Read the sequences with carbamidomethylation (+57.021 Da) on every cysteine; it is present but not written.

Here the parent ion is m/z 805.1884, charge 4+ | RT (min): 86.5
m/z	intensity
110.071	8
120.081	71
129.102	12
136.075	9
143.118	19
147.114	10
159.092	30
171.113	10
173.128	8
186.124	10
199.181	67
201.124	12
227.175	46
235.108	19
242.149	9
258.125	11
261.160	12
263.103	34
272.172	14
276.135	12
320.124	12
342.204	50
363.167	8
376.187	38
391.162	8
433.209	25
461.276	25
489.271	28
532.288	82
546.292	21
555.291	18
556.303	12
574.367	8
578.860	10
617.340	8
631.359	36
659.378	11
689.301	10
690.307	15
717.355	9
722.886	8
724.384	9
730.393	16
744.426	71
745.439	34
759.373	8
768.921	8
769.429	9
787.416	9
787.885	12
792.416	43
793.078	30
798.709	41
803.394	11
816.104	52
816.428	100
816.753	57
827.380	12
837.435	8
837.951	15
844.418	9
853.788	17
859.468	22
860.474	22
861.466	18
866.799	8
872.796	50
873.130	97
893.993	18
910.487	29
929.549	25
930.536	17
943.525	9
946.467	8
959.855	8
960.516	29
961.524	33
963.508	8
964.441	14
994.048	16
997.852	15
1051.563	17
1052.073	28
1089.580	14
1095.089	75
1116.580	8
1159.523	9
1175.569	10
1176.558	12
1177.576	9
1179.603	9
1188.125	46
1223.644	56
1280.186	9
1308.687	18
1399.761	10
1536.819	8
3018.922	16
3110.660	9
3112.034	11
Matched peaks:
  147.11 y1 +K
  744.43 y8
  929.55 y10 +GK
  1399.76 y14
  1536.82 y15 +H
  768.92 y15²⁺
  893.99 y17²⁺ +LH
  943.53 y18²⁺ +V
  994.05 y19²⁺ +T
  1051.56 y20²⁺ +D
  1095.09 y21²⁺ +S
  730.39 y21³⁺
  1188.13 y22²⁺ +W
  792.42 y22³⁺
  1223.64 y23²⁺ +A
  816.10 y23³⁺
  1280.19 y24²⁺ +I
  853.79 y24³⁺
  1308.69 y25²⁺ +G
  872.80 y25³⁺
  910.49 y26³⁺ +L
  997.85 y28³⁺ +DF
  227.18 b2 +IL
  342.20 b3 +D
  489.27 b4 +F
  659.38 b6 +LG
  129.10 y1-H2O
  1179.60 y22-NH3²⁺
  199.18 a2
  461.28 a4
  143.12 internal LG-CO
  171.11 internal LG
  173.13 internal TV-CO
  186.12 internal GK
  201.12 internal TV
  242.15 internal GIA
  258.13 internal AW
  261.16 internal FL
  376.19 internal LDF
  433.21 internal DFLG
  110.07 imm. H
  120.08 imm. F
  159.09 imm. W
  769.43 y15²⁺ isotope
  873.13 y25³⁺ isotope
  1052.07 y20²⁺ isotope
Candidate peptides:
1) ILDFLGIAWSDTVLHHEDLIGKPGGVSLSK | 0.99
Mods: none
Formula: C148H233N37O43
Explained intensity: 56%
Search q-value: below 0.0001
Order not shown by the fragments: L14-H15, E17-I20, G21-K22, P23-S29
Probably mixed in: FDGALNVDLTEFQTNLVPYPR/3 at m/z 803.74, with b2 263.10, y2 272.17, b3 320.12, b4 391.16, y4 532.29, y5 631.36, b7 717.36

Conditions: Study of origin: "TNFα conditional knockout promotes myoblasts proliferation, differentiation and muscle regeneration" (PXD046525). Species: Mus musculus. Conditions of this sample: material: primary myoblasts; genotype: floxed control (Tnf flox); time: 2 days differentiation; extract: cytoplasmic protein fraction. Digest: trypsin. Fragmentation: HCD; instrument: Orbitrap Exploris 480.